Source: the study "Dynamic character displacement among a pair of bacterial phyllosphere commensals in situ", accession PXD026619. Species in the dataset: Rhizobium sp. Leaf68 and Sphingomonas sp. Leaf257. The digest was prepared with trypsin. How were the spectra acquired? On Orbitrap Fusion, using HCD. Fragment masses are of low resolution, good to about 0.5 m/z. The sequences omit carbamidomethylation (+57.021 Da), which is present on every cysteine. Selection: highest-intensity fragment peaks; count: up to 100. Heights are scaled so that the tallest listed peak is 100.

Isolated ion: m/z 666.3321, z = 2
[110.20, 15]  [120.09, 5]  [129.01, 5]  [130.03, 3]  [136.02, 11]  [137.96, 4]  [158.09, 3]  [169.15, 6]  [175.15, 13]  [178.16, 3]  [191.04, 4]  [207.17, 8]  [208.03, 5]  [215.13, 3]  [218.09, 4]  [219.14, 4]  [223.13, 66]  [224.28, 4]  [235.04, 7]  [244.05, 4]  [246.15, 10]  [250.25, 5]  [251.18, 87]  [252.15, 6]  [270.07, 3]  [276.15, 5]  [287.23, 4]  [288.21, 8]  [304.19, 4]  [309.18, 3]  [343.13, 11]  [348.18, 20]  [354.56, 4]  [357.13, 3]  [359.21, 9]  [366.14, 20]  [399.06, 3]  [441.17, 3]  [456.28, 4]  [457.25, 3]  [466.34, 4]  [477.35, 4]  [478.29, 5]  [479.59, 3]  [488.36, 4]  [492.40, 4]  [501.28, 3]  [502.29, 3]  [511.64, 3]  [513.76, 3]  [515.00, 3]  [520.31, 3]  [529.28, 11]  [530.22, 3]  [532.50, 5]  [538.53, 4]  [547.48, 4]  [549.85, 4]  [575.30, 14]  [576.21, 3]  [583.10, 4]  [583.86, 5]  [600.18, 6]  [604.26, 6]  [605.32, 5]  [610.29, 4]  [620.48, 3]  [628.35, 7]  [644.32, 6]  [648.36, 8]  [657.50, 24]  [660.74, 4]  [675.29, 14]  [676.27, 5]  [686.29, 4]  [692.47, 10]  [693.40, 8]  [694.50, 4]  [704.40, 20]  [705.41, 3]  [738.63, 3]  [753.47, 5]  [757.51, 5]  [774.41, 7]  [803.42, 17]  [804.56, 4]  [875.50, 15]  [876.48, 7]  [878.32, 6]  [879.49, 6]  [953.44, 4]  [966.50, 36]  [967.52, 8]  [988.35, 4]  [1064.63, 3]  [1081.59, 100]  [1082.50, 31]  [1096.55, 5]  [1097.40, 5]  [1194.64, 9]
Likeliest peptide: HLDYVESELAR (99%)
Modified residues: none
Precursor mass error: -1.6 ppm
Intensity explained: 60%
Bonds covered: 10 of 10
Neutral mass: 1330.650 Da
Order taken from the database: none
Fragment annotation: 1081.59 [y9] | 251.18 [b2] | 223.13 [a2] | 966.50 [y8] | 1082.50 [y9 iso1] | 657.50 [prec-H2O 2+] | 348.18 [b3-H2O] | 366.14 [b3] | 704.40 [y6] | 803.42 [y7] | 575.30 [y5] | 175.15 [y1] | 529.28 [b4] | 136.02 [imm. Y] | 246.15 [y2] | 1194.64 [y10] | 359.21 [y3] | 967.52 [y8 iso1] | 628.35 [b5] | 757.51 [b6] | 488.36 [y4] | 610.29 [b5-H2O] | 804.56 [y7 iso1] | 158.09 [y1-NH3] | 530.22 [b4 iso1] | 576.21 [y5 iso1] | 705.41 [y6 iso1] | 501.28 [a4]